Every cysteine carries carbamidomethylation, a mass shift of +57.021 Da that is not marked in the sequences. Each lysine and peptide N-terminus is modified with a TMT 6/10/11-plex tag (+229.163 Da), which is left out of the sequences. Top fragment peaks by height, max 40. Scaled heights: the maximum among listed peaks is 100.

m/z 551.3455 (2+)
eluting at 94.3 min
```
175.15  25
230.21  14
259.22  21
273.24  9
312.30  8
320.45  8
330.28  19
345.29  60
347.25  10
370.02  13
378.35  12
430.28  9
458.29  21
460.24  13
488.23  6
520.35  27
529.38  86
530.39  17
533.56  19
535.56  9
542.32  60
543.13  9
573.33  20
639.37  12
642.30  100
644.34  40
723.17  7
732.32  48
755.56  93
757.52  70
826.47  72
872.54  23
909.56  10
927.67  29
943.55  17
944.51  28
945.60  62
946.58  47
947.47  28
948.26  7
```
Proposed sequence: DLALIATR, very strong
Modified residues: only the fixed ones; Molecular formula: C46[13C]4H89N12[15N]O14; Calculated mass: 1100.6756 Da; Error: +0.7 ppm; Explained intensity: 65%; Bonds covered: 7 of 7; Protein's organism: Paratrimastix pyriformis; Residues the ladder does not order: none
Marked peaks:
```
175.15  25 = y1
230.21  14 = ?
259.22  21 = y2-NH3
273.24  9 = ?
312.30  8 = ?
320.45  8 = ?
330.28  19 = y3-NH3
345.29  60 = b1
347.25  10 = y3
370.02  13 = ?
378.35  12 = ?
430.28  9 = a2
458.29  21 = b2
460.24  13 = y4
488.23  6 = ?
520.35  27 = ?
529.38  86 = b3
530.39  17 = b3 iso1
533.56  19 = ?
535.56  9 = ?
542.32  60 = prec-H2O++
543.13  9 = ?
573.33  20 = y5
639.37  12 = ?
642.30  100 = b4
644.34  40 = y6
723.17  7 = ?
732.32  48 = ?
755.56  93 = b5
757.52  70 = y7
826.47  72 = b6
872.54  23 = ?
909.56  10 = b7-H2O
927.67  29 = b7
943.55  17 = ?
944.51  28 = ?
945.60  62 = ?
946.58  47 = ?
947.47  28 = ?
948.26  7 = ?
```

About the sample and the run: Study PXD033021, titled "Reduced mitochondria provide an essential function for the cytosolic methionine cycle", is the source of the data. The sample is from Paratrimastix pyriformis. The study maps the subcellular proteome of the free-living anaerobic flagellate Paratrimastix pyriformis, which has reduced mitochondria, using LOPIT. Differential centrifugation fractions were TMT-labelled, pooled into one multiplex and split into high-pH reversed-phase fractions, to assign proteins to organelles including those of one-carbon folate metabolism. Experimental condition: material: cells; tmt channels: differential centrifugation subcellular fractions (LOPIT). Peptides were generated by digestion with trypsin. Spectra from Orbitrap Fusion, fragmentation method CID. Expect fragment mass errors of up to 0.5 m/z.